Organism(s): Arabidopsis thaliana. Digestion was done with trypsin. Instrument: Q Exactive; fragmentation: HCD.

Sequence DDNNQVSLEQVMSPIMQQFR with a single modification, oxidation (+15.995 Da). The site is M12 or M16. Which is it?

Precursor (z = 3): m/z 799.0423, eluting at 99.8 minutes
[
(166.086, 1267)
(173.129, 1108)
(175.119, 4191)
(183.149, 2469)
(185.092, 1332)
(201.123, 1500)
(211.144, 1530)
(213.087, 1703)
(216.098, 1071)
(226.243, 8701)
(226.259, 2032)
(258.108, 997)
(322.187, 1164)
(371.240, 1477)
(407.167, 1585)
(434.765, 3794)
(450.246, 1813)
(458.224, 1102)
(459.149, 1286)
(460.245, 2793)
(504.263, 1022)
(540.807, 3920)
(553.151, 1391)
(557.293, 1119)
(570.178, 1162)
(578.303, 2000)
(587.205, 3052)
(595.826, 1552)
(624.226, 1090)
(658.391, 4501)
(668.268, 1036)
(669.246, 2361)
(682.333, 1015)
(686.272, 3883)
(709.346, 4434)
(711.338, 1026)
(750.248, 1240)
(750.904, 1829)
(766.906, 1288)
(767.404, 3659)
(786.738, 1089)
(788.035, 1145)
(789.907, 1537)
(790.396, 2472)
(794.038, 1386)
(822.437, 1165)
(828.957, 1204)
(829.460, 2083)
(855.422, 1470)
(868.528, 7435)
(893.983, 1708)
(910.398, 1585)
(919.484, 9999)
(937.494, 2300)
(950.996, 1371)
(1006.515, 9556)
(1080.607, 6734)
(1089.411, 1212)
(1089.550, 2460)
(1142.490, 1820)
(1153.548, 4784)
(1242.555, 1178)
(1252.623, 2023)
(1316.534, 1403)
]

Modified at M12: DDNNQVSLEQVM(+15.99)SPIMQQFR. The assignment to M12 agrees with y5 at 709.346, y7 at 919.484 and y8 at 1006.515, while the assignment to M16 does not.

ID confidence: 99%
Peak identities: 919.484 (y7); 1006.515 (y8); 1153.548 (y9); 709.346 (y5); 175.119 (y1); 686.272 (b6); 587.205 (b5); 460.245 (y7++); 1089.550 (y9-CH4SO); 669.246 (b6-NH3); 1252.623 (y10); 578.303 (y4); 450.246 (y3); 855.422 (y14++); 459.149 (b4); 1242.555 (b11); 822.437 (y6); 322.187 (y2); 570.178 (b5-NH3); 458.224 (internal SLEQ); 668.268 (b6-H2O); 682.333 (y11-NH3++)